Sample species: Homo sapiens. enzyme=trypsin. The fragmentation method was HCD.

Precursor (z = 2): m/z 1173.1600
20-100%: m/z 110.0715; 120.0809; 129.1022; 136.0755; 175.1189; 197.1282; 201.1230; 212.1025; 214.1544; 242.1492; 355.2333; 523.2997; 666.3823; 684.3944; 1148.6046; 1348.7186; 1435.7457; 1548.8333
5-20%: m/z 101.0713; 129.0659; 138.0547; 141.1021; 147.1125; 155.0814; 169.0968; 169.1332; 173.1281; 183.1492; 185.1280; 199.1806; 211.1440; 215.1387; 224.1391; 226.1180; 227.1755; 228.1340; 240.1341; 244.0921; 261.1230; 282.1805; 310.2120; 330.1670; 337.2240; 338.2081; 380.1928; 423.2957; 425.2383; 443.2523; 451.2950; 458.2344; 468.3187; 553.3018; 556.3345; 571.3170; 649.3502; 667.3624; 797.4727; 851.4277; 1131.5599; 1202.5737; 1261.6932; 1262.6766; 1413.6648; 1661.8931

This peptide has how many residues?
The peptide has 21 residues.

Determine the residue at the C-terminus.
Residue: arginine (R).

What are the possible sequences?
1. QIIISEIISSLPSIVNDKYGR - 0.99

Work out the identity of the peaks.
175.12 = y1+ | 523.30 = y4+ | 851.43 = y7+ | 1148.60 = y10+ | 1261.69 = y11+ | 1348.72 = y12+ | 1435.75 = y13+ | 1548.83 = y14+ | 1661.89 = y15+ | 242.15 = b2+ | 355.23 = b3+ | 468.32 = b4+ | 684.39 = b6+ | 797.47 = b7+ | 1131.56 = y10-NH3+ | 224.14 = b2-H2O+ | 337.22 = b3-H2O+ | 338.21 = b3-NH3+ | 451.30 = b4-NH3+ | 666.38 = b6-H2O+ | 667.36 = b6-NH3+ | 101.07 = a1+ | 214.15 = a2+ | 173.13 = internal IS-CO | 183.15 = internal LP-CO | 199.18 = internal II-CO | 201.12 = internal IS | 211.14 = internal LP | 227.18 = internal II | 330.17 = internal ISE | 443.25 = internal IISE | 136.08 = imm. Y

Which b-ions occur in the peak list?
b2, b3, b4, b6 and b7.

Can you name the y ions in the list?
y1, y4, y7, y10, y11, y12, y13, y14 and y15.

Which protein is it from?
Pumilio homolog 3 (PUM3, Q15397), residues 419 to 439.